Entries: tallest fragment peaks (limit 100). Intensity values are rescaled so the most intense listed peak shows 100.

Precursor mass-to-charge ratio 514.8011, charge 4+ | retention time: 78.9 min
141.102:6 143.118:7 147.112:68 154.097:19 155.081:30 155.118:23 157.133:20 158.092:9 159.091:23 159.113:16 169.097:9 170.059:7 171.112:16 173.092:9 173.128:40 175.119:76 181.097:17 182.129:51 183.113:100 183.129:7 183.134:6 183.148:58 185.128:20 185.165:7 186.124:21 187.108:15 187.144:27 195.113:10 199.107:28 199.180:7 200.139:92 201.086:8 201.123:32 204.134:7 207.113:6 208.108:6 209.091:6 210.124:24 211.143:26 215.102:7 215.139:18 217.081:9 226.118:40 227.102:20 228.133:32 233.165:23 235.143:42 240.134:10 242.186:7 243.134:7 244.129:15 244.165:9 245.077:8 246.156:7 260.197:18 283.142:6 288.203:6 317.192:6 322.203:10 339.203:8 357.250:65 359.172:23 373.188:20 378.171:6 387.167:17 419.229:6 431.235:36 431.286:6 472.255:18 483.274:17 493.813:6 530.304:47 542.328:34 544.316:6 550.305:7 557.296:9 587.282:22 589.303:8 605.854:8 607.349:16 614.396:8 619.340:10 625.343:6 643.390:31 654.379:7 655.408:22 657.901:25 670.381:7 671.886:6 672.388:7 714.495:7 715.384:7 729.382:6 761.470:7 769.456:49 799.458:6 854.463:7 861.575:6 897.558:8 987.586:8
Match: QVYVDKLAELKNLGQPIK
Reliability: very high, 99%
Elemental formula: C94H158N24O27; Calculated mass: 2055.1728 Da; Explained intensity: 27%; Protein: Heat shock 70 kDa protein 4 (HSPA4, F6YZJ4); Position in protein: 669-686; Protein's organism: Equus caballus; Order not shown by the fragments: Q1-V2, Y3-L7, A8-L10, G14-Q15
What each peak is: 147.11 y1, 260.20 y2, 357.25 y3, 542.33 y5, 655.41 y6, 769.46 y7, 897.56 y8, 605.85 y11²⁺, 228.13 b2, 242.19 y2-H2O, 210.12 b2-H2O, 373.19 b3-H2O, 472.26 b4-H2O, 587.28 b5-H2O, 715.38 b6-H2O, 200.14 a2, 283.14 GQP internal, 339.20 QPI internal

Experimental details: Source species: Equus caballus. Proteolytic enzyme: trypsin. Fragmented using HCD.